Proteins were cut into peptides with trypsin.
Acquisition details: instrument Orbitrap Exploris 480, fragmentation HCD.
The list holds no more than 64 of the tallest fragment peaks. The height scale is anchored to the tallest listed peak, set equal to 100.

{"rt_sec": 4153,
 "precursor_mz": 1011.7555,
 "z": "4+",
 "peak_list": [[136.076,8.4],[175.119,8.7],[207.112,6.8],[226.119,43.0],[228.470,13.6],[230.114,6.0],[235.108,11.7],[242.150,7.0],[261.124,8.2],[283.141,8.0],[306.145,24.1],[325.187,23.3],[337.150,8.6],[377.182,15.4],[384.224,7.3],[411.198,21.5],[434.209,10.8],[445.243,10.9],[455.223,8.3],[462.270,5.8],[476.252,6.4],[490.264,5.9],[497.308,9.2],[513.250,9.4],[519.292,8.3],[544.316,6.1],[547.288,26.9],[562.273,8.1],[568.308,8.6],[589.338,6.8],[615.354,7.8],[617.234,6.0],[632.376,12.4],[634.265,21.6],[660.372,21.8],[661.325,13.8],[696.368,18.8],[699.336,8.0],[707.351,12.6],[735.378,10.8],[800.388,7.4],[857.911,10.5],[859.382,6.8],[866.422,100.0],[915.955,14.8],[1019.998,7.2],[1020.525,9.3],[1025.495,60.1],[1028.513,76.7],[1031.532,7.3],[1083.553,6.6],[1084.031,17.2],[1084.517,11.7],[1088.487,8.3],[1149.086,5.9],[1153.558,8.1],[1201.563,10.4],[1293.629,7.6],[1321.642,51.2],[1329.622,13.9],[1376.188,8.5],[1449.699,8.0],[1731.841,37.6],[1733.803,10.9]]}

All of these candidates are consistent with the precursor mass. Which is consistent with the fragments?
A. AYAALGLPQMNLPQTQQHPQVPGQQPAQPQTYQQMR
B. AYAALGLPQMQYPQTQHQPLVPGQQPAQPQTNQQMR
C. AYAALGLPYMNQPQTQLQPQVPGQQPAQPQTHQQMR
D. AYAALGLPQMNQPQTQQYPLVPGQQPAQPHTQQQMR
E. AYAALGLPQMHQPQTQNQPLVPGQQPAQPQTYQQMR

Option C: AYAALGLPYMNQPQTQLQPQVPGQQPAQPQTHQQMR.

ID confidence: 99%
Interpreted peaks:
866.422,y15 2+
1028.513,y18 2+
1025.495,y8
1321.642,y11
226.119,int. QP
1731.841,y15
547.288,b6
306.145,b3
325.187,int. PQV
660.372,b7
634.265,int. PYMNQ
411.198,int. PGQQ
696.368,int. PQTQLQ
1084.031,y19-NH3 2+
377.182,b4
915.955,y16 2+
661.325,y11 2+
632.376,a7
235.108,b2
857.911,y15-NH3 2+
513.250,y8 2+
175.119,y1
568.308,int. PQTQL
1376.188,y24 2+
136.076,Imm-Y
519.292,a6
455.223,int. QPQT
261.124,int. PY
1153.558,y9
562.273,y4
283.141,int. PGQ
699.336,y5
1449.699,y12
1293.629,b12
800.388,y6
1019.998,y18-NH3 2+
242.150,int. QL
207.112,a2
230.114,int. QT
490.264,b5
1149.086,y20 2+
462.270,a5